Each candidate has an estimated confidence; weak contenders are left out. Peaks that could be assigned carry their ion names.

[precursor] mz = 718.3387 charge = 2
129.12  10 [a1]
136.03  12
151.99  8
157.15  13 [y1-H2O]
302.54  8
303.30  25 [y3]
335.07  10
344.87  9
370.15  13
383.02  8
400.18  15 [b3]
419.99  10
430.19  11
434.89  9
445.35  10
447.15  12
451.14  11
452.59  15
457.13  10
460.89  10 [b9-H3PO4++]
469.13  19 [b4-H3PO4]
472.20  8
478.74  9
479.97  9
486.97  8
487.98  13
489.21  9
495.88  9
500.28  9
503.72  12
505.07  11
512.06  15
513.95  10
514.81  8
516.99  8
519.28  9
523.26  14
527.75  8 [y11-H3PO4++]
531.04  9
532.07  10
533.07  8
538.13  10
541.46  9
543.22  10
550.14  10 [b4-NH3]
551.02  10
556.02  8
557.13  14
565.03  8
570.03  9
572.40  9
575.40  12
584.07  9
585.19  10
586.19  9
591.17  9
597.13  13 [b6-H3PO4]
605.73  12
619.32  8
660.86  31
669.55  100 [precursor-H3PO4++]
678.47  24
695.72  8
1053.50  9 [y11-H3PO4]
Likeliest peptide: RQDS(+79.97)AGPILDGAR
Match probability: 99%
Monoisotopic mass: 1434.6617 Da; Matched intensity: 29%; Protein match: Cingulin-like protein 1 (Cgnl1, Q6AW69); Organism: Mus musculus; Order not shown by the fragments: R1-D3, S4-D10, G11-R13

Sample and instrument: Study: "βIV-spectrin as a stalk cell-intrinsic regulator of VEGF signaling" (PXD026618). Species sampled: Mus musculus. Sample conditions: material: endothelial cells; extract: phosphopeptide enrichment, Fe-NTA. MS instrument: Orbitrap Fusion Lumos. Fragment tolerance: 0.5 m/z.